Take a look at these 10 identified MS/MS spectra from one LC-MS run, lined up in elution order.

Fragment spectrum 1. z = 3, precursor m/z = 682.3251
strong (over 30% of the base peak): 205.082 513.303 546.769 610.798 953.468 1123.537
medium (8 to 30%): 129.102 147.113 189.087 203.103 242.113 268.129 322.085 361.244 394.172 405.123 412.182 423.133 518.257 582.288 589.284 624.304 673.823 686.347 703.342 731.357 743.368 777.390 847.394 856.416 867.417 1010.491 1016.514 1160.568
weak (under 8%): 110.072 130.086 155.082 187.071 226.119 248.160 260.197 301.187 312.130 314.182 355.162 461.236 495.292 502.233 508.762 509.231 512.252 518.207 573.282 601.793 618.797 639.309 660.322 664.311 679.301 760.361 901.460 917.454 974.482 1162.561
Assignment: SSHGYGSGPADKDSSVPPATK (90%)
Labelled peaks:
ion	m/z
y5	513.303
y1-H2O	129.102
y1	147.113
y18++	867.417
y19+++	624.304
y9	901.460
immonium H	110.072
b3	312.130
y3-H2O	301.187
y2	248.160
y1-NH3	130.086
y5-H2O	495.292

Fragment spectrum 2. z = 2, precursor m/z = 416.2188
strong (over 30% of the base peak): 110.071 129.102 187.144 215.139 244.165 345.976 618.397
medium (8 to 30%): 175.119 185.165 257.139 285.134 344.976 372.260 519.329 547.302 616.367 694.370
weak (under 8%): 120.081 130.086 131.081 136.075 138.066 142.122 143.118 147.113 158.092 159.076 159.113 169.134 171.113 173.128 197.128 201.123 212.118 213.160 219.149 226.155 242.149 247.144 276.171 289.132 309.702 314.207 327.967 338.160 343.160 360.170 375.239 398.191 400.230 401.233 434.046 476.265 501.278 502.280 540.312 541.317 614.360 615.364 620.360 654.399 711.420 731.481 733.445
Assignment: HFAVAMR (99%)
Labelled peaks:
ion	m/z
immonium H	110.071
y6	694.370
y5	547.302
a2	257.139
b2	285.134
y1	175.119
immonium F	120.081
y4	476.265
y2-NH3	289.132
b3-H2O	338.160
y3-NH3	360.170
internal-AVA	242.149
y1-NH3	158.092
Probable second peptide in the scan: TLVFKPK (2+, m/z 416.77): y1 147.113, b2 215.139, y2 244.165, b3 314.207, y3 372.260, y4 519.329, y5 618.397, y6 731.481

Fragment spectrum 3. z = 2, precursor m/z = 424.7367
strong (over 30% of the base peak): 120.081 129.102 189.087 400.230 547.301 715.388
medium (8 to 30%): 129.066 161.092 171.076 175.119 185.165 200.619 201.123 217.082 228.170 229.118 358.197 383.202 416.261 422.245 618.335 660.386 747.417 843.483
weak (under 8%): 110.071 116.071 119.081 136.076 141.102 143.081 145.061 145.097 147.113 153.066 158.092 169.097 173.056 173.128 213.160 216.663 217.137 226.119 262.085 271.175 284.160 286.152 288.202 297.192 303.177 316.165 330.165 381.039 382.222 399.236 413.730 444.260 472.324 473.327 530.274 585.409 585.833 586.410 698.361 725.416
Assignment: TSIMQLR (99%)
Labelled peaks:
ion	m/z
y4	547.301
b2	189.087
b2-H2O	171.076
y5	660.386
y1	175.119
a2	161.092
y3	416.261
y6	747.417
b3-H2O	284.160
y2	288.202
y4-NH3	530.274
y3-NH3	399.236
y2-NH3	271.175
y1-NH3	158.092

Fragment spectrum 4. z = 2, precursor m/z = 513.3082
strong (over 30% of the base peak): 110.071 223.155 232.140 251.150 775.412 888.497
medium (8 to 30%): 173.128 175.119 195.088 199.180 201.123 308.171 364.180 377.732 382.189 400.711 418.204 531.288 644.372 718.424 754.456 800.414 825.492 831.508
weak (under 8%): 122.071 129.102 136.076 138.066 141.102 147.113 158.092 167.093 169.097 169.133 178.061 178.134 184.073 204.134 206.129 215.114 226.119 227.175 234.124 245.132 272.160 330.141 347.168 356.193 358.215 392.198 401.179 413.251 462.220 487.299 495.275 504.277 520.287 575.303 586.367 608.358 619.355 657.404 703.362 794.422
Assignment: SIAPAVNVVR (90%)
Labelled peaks:
ion	m/z
a2	173.128
y7	754.456
y7++	377.732
b2	201.123
y1	175.119
y8	825.492
y6	657.404
y5	586.367
y4	487.299
y1-NH3	158.092
y8++	413.251
b3	272.160
Probable second peptide in the scan: HLMLLADGR (2+, m/z 513.28): y2 232.140, b2 251.150, y3 347.168, b3 382.189, y4 418.204, b4 495.275, y5 531.288, b5 608.358, y6 644.372, y7 775.412, b7 794.422, y8 888.497

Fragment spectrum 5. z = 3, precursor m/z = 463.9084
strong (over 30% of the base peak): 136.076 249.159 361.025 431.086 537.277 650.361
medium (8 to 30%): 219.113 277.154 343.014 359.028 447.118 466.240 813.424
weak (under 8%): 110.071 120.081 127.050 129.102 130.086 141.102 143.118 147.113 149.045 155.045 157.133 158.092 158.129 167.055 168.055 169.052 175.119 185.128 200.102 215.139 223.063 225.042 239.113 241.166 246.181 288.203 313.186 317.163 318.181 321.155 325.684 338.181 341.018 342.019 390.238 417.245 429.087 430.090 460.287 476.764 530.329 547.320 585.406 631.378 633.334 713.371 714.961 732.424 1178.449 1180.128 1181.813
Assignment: GNTFTHTTLELR (90%)
Labelled peaks:
ion	m/z
y1	175.119
y6	732.424
y2	288.203
immonium H	110.071
immonium F	120.081
y3	417.245
y8-H2O++	476.764
y5	631.378
y1-NH3	158.092
y4	530.329
b2-NH3	155.045
Probable second peptide in the scan: LYLAQYR (2+, m/z 463.76): b2 277.154, y2 338.181, b3 390.238, y3 466.240, y4 537.277, y5 650.361, y6 813.424

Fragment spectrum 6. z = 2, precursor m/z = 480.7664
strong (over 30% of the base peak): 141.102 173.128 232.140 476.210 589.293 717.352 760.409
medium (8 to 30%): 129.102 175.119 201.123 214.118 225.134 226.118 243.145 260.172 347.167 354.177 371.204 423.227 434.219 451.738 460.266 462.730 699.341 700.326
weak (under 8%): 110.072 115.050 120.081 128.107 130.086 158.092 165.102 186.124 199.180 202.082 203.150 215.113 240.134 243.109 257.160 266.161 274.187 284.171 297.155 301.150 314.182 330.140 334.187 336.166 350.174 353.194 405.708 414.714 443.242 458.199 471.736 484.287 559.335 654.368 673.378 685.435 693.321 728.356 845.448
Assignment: SISNVWVR (99%)
Labelled peaks:
ion	m/z
a2	173.128
y6	760.409
y1	175.119
y3	460.266
b2	201.123
y5	673.378
y4	559.335
y2	274.187
y1-NH3	158.092
y2-NH3	257.160
internal-SNV	301.150
y3-NH3	443.242

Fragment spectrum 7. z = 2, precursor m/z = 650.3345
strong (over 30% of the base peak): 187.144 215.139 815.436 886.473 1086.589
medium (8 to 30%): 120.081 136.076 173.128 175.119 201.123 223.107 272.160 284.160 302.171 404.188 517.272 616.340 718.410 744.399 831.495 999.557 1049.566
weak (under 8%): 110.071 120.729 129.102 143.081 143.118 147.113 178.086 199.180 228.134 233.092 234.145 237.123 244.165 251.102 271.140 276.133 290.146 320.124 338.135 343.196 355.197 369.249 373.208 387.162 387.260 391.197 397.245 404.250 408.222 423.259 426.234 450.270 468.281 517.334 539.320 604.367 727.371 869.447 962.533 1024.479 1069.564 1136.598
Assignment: YSSMLNSLGISK (99%)
Labelled peaks:
ion	m/z
immonium Y	136.076
a2	223.107
y7	718.410
y8	831.495
y10	1049.566
b3-H2O	320.124
y2	234.145
y4	404.250
b2	251.102
y11	1136.598
b2-H2O	233.092
y1	147.113
y9	962.533
y1-H2O	129.102
b3	338.135
y6	604.367
y5	517.334
Probable second peptide in the scan: TISLAAQVLNDR (2+, m/z 650.86): y1 175.119, b2 215.139, y2 290.146, b3 302.171, y3 404.188, y4 517.272, y5 616.340, y6 744.399, y7 815.436, y8 886.473, y9 999.557, y10 1086.589

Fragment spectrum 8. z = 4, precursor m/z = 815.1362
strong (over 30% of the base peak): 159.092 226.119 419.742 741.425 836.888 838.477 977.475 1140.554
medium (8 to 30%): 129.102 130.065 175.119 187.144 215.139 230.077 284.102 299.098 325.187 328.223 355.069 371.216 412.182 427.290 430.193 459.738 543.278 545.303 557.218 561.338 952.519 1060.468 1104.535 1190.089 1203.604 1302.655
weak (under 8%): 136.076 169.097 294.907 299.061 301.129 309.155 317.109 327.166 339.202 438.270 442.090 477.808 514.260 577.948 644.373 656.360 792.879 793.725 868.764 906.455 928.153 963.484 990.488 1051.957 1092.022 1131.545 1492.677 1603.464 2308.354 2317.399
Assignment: KAAAGDEK[GG]GWYSNPTENDAWNPPVALADR (85%) or K[GG]AAAGDEKGWYSNPTENDAWNPPVALADR (5%)
Localization is not certain.
Labelled peaks (top candidate):
ion	m/z
y8	838.477
y8++	419.742
immonium W	159.092
y7	741.425
b15-H2O++	836.888
y9	952.519
b4-NH3	325.187
b19++	1060.468
y7++	371.216
internal-ND	230.077
y1	175.119
internal-PTEND	557.218
y5	545.303
internal-NPP	309.155
b13	1492.677
b19-NH3++	1051.957
internal-WN	301.129
y6	644.373
immonium Y	136.076
b6	514.260

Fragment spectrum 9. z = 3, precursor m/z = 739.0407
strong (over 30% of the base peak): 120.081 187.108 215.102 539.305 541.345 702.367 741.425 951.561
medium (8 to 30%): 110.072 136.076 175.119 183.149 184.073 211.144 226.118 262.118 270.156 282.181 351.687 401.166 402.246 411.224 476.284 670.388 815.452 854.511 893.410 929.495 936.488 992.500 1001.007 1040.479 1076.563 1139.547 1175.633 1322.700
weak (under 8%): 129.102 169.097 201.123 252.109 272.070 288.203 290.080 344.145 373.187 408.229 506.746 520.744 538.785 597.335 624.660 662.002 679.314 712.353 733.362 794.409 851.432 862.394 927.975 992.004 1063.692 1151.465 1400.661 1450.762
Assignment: DVEGLNHQFVFNLYHNIR (99%)
Labelled peaks:
ion	m/z
a2	187.108
y5	702.367
immonium F	120.081
y4	539.305
b2	215.102
y8	1076.563
y7	929.495
b9	1040.479
y6	815.452
y3	402.246
b10	1139.547
y1	175.119
y16++	1001.007
y4++	270.156
y16-NH3++	992.500
b8	893.410
immonium H	110.072
y15++	936.488
y10	1322.700
y5++	351.687
immonium Y	136.076
internal-FN	262.118
b4	401.166
y9	1175.633
internal-NH	252.109
y12++	794.409
y8++	538.785
y11	1450.762
y16-H2O++	992.004
y13++	851.432
b3	344.145
y15-NH3++	927.975
y2	288.203
y6++	408.229
b12	1400.661
y15+++	624.660
b9++	520.744
precursor-NH3+++	733.362

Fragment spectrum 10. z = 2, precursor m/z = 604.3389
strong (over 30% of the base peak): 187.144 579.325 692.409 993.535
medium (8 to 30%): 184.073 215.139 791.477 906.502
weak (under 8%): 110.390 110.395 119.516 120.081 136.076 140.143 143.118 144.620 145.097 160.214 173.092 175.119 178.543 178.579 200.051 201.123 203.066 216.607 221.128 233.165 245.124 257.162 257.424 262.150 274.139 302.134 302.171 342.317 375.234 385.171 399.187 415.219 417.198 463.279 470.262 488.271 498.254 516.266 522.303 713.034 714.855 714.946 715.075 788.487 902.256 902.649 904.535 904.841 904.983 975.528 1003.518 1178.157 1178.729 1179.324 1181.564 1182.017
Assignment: TLSDVLGFISR (99%)
Labelled peaks:
ion	m/z
a2	187.144
y9	993.535
y5	579.325
y6	692.409
b2	215.139
y7	791.477
y8	906.502
y1	175.119
b4	417.198
y4	522.303
b5-H2O	498.254
immonium F	120.081
internal-SDV	302.134
y3	375.234
y9-H2O++	488.271
b3	302.171
b4-H2O	399.187
y2	262.150
b5	516.266
y9-H2O	975.528
internal-LS	201.123
internal-SD	203.066
y2-NH3	245.124
internal-LSDV	415.219

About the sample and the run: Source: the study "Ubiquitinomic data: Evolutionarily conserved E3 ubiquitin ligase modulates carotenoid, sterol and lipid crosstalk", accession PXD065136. Taxonomy: Phaffia rhodozyma. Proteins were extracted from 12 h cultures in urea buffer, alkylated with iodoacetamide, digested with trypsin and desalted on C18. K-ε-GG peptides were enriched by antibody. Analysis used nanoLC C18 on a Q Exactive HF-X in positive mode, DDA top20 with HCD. Sample conditions: strain: CBS 6938; material: cells; time: 12 h culture; extract: K-ε-GG ubiquitin remnant peptide enrichment. The peptides result from digestion with trypsin. Instrument used: Q Exactive HF-X. Fragmentation used: HCD.